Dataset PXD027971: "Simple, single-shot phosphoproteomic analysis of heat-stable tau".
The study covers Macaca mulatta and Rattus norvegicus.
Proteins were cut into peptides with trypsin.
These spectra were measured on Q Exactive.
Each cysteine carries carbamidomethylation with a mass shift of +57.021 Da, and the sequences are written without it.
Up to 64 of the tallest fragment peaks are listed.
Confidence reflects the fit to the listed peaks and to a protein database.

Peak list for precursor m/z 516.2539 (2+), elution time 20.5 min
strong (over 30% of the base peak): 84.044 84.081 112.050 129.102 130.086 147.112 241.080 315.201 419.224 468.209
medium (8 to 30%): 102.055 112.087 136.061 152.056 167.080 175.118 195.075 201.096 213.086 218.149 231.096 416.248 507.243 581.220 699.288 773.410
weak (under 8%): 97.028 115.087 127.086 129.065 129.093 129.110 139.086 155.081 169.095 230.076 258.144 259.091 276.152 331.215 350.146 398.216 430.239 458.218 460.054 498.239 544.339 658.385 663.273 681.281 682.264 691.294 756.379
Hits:
* EEDNKTPAK	secure
Elemental formula: C42H70N12O18 | Precursor error: +0.1 ppm | Share of listed intensity explained: 60% | Backbone bonds with an ion: 7 of 8 | Stretches of unproven order: none
Matched peaks: y1 (147.112), y2 (218.149), y3 (315.201), y4 (416.248), y5 (544.339), y6 (658.385), y7 (773.410), b2 (259.091), y1-H2O (129.102), y1-NH3 (130.086), y7-NH3 (756.379), b2-H2O (241.080), b6-H2O (699.288), b6-H2O++ (350.146), a1 (102.055), a2 (231.096), prec-H2O++ (507.243), Imm-E-H2O (84.044), Imm-K-NH3 (84.081)